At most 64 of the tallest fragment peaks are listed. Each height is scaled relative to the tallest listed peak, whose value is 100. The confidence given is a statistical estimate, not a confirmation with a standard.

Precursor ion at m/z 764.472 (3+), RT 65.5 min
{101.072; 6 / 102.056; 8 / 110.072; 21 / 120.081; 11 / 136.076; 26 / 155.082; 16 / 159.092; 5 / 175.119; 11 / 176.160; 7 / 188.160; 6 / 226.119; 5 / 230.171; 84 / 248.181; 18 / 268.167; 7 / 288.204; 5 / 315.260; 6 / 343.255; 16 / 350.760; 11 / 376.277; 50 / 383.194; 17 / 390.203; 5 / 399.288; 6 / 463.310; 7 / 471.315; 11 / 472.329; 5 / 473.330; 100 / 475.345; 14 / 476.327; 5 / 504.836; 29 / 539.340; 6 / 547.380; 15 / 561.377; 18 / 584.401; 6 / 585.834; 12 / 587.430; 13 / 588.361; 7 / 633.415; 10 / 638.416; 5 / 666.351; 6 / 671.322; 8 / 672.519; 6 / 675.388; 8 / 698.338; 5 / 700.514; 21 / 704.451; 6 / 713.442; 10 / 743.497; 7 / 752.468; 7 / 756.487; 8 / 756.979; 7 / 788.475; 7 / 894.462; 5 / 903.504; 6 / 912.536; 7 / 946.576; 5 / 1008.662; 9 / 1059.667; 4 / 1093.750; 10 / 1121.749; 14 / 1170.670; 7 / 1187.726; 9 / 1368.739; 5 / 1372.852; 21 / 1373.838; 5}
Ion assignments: 376.277 y1 | 473.330 y2 | 588.361 y3 | 675.388 y4 | 788.475 y5 | 903.504 y6 | 1170.670 y9 | 585.834 y9++ | 587.430 b1 | 700.514 b2 | 350.760 b2++ | 399.288 b3++ | 476.327 b5++ | 1008.662 b6 | 504.836 b6++ | 1121.749 b7 | 561.377 b7++ | 638.416 b9++ | 752.468 b11++ | 672.519 a2 | 1093.750 a7 | 155.082 internal PG | 268.167 internal GIP | 383.194 internal PGID | 230.171 intact tag
Putative IDs:
  (tmt)-K(tmt)LPPGGIPGIDLSDPK(tmt) (confident, 99%)
Modifications: a TMT 6/10/11-plex tag on the N-terminus, a TMT 6/10/11-plex tag on K1 and a TMT 6/10/11-plex tag on K16
Explained intensity: 58%
Bond coverage: 13 of 15
From protein: YY1 transcription factor (YY1, I3IWZ3)
Protein positions: 212-227

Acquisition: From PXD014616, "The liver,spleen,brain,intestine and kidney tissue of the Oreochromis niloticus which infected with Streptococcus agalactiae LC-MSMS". Species of origin: Oreochromis niloticus niloticus. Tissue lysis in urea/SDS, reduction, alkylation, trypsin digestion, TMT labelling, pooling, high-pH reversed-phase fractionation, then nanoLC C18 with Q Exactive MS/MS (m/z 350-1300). The sample: fraction: 5. Digest: trypsin. Fragment spectra were generated by HCD and measured on Q Exactive.